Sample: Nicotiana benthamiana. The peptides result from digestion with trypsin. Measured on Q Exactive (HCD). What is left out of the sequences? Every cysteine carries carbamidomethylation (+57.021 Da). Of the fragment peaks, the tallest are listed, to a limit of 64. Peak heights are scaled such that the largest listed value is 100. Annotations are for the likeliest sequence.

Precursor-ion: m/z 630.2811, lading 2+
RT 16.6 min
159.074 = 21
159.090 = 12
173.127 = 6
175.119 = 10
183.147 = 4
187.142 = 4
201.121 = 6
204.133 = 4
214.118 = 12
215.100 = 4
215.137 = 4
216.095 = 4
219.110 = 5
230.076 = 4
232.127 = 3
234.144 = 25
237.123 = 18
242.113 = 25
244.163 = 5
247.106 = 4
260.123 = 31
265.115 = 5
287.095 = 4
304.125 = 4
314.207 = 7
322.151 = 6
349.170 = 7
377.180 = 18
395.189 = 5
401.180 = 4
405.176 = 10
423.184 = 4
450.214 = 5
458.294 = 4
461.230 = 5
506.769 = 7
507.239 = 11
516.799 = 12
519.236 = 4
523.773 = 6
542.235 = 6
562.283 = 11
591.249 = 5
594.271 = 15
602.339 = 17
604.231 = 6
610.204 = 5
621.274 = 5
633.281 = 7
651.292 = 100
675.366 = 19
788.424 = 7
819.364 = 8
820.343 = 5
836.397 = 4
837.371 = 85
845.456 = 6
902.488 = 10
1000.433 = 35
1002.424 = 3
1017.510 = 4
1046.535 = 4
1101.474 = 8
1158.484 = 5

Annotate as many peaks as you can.
159.074 (b2), 159.090 (immonium W), 232.127 (a3), 234.144 (y2), 237.123 (int. TY-CO), 242.113 (b3-H2O), 247.106 (int. TY-H2O), 260.123 (b3), 265.115 (int. TY), 349.170 (y3), 395.189 (a4), 405.176 (b4-H2O), 423.184 (b4), 450.214 (y4), 507.239 (y5), 542.235 (y10-H2O++), 591.249 (b5-H2O), 594.271 (y6), 621.274 (precursor-H2O++), 633.281 (y7-H2O), 651.292 (y7), 819.364 (y8-H2O), 820.343 (y8-NH3), 837.371 (y8), 1000.433 (y9), 1101.474 (y10)

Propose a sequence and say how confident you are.
TGTYWGSGTDSK
Certainty: high, 99%

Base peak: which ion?
Assignment for m/z 651.292: y7, i.e. the last 7 residues (GSGTDSK), charge 1+.

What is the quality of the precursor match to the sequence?
+0.8 ppm, based on a calculated m/z of 630.2806.